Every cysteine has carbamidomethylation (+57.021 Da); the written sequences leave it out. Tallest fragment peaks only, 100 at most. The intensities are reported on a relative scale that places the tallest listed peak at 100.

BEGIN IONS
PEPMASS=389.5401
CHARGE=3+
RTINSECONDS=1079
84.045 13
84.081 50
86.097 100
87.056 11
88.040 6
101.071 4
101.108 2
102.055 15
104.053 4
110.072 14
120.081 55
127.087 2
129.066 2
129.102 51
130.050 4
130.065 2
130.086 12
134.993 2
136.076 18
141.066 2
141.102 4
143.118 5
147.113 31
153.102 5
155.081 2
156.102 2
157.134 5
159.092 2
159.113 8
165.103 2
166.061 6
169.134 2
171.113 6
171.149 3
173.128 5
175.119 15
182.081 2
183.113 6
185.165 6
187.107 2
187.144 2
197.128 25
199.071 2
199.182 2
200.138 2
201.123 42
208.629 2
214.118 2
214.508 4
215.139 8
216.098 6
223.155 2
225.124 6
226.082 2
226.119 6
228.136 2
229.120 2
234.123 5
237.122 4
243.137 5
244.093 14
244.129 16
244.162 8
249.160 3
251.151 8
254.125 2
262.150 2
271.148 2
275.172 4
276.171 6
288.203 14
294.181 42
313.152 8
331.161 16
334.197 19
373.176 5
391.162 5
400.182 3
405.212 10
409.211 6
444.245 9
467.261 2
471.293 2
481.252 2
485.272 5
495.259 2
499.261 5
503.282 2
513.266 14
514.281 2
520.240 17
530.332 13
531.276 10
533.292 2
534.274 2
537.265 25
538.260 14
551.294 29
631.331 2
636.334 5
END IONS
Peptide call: KDSLSVNEFK (prob. 99%)
Modifications: none
Mass error: +0.5 ppm
Intensity explained: 55%
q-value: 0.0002
Protein: Protein S100-A13 (S100A13, Q99584)
Location: 30-39
Protein's organism: Homo sapiens
Precursor neutral mass: 1165.598 Da
Assignments: 147.113 (y1 +K), 294.181 (y2 +F), 537.265 (y4 +NE), 636.334 (y5 +V), 244.129 (b2 +KD), 331.161 (b3 +S), 444.245 (b4 +L), 531.276 (b5 +S), 129.102 (y1-H2O), 130.086 (y1-NH3), 276.171 (y2-H2O), 405.212 (y3-H2O), 520.240 (y4-NH3), 226.119 (b2-H2O), 313.152 (b3-H2O), 513.266 (b5-H2O), 101.108 (a1), 503.282 (a5), 391.162 (int NEF), 84.045 (E-H2O immonium), 84.081 (K-NH3 immonium), 86.097 (L/I immonium), 87.056 (N immonium), 88.040 (D immonium), 102.055 (E immonium), 120.081 (F immonium)

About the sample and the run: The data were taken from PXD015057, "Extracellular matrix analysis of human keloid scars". The sample material stems from Homo sapiens. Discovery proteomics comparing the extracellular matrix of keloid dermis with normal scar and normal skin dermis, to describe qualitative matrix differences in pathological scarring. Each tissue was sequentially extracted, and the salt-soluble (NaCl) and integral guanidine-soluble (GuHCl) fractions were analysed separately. Recorded for this sample: material: dermis (de-epithelialized skin); extract: 0.5 M sodium chloride (loosely bound ECM fraction). Enzyme: trypsin. Data acquired on Q Exactive.